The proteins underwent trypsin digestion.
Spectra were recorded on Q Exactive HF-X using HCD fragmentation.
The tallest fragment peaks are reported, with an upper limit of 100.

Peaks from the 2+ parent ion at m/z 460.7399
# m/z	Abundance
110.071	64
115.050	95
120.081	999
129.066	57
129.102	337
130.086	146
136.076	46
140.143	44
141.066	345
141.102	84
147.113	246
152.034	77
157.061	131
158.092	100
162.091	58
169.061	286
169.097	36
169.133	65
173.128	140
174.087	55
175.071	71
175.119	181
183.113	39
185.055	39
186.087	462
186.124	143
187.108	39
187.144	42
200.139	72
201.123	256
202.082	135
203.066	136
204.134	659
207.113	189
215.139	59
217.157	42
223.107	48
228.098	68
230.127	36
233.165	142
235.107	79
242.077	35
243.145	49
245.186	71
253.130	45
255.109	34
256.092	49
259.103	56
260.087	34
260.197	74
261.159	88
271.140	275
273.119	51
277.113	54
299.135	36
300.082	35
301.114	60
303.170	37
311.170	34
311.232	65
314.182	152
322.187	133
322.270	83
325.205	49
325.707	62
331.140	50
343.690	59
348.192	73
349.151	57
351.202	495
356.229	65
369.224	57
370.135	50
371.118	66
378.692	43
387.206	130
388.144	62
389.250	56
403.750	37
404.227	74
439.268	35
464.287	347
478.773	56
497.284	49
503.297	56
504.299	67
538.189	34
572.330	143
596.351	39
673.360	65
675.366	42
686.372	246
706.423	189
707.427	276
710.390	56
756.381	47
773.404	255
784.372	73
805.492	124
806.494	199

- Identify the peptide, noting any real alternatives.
  FSNIHFR
Estimated probability: 98%
Also possible: none

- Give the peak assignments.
  110.071: imm(H), 120.081: imm(F), 158.092: y1-NH3, 175.119: y1, 207.113: a2, 235.107: b2, 322.187: y2, 331.140: b3-H2O, 343.690: y5^2, 349.151: b3, 378.692: y6-NH3^2, 387.206: y6^2, 572.330: y4, 686.372: y5, 756.381: y6-NH3, 773.404: y6

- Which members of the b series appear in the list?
  b2 and b3.

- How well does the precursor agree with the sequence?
  Calculated m/z: 460.7405; error: -1.3 ppm.